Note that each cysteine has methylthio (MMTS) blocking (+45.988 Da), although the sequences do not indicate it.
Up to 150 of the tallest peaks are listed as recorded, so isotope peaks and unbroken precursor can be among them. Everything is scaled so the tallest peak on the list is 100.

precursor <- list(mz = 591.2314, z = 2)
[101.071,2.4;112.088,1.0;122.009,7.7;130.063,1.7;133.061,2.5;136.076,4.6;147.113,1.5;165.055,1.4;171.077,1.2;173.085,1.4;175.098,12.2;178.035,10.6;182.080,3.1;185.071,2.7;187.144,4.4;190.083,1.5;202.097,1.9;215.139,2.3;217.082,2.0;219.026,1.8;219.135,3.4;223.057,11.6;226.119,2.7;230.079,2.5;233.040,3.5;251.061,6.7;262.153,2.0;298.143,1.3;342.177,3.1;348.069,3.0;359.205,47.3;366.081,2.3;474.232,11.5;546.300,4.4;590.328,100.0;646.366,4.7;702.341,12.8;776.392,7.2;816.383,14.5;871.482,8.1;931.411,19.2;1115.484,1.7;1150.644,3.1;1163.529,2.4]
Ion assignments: 262.15: y2+, 359.21: y3+, 474.23: y4+, 702.34: y6+, 816.38: y7+, 931.41: y8+, 366.08: b3+, 342.18: y3-NH3+, 233.04: b2-H2O+, 348.07: b3-H2O+, 122.01: a1+, 223.06: a2+, 217.08: TD internal, 230.08: DN internal, 112.09: immonium R-NH3
Candidate: CTDNLDDPSR
Match confidence: 99%
Other possibilities: n/a
Mods: only the fixed ones
Formula: C44H72N14O20S2
Theoretical neutral mass: 1180.4489 Da
Error: -0.5 ppm
Share of listed intensity explained: 41%
Bond coverage: 6 of 9
Order not shown by the fragments: C1-T2, L5-D6, S9-R10

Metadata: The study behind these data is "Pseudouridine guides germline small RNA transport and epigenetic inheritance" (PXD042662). Organism of origin: Arabidopsis thaliana. Recorded for this sample: extract: anti-GFP immunoprecipitation. Enzymatic digestion was performed using trypsin. Data acquired on Orbitrap Exploris 480.